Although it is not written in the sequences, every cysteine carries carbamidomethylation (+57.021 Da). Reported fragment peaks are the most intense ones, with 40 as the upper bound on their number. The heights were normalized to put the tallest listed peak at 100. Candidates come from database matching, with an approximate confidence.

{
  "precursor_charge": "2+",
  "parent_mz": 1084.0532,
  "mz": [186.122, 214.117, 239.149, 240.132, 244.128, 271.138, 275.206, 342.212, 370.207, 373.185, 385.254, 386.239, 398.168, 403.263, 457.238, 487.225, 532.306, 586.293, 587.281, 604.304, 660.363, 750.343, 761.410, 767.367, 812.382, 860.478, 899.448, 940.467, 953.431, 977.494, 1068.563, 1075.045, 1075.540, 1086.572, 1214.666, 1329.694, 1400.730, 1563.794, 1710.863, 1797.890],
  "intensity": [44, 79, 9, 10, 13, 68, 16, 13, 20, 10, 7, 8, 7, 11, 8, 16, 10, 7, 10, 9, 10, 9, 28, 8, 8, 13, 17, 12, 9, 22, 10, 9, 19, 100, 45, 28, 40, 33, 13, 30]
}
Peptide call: NVGVSFYADKPEVTQEQKK (confidence 0.99)
Calculated mass: 2166.0957 Da; Precursor mass error: -1.8 ppm; Matched intensity: 94%; Backbone bonds with an ion: 15 of 18; Residues whose order the peaks leave open: N1-V2, P11-E12
Identified fragments: a2 at 186.122, b2 at 214.117, internal-DK at 244.128, b3 at 271.138, y2 at 275.206, a4 at 342.212, b4 at 370.207, y3-H2O at 385.254, y3-NH3 at 386.239, internal-SFY at 398.168, y3 at 403.263, b5 at 457.238, y4 at 532.306, b6-H2O at 586.293, b6-NH3 at 587.281, b6 at 604.304, y5 at 660.363, b7-NH3 at 750.343, y6 at 761.410, b7 at 767.367, y7 at 860.478, y15(2+) at 899.448, y16-NH3(2+) at 940.467, b9 at 953.431, y17(2+) at 977.494, y9-H2O at 1068.563, precursor-H2O(2+) at 1075.045, precursor-NH3(2+) at 1075.540, y9 at 1086.572, y10 at 1214.666, y11 at 1329.694, y12 at 1400.730, y13 at 1563.794, y14 at 1710.863, y15 at 1797.890

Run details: Protease used: trypsin.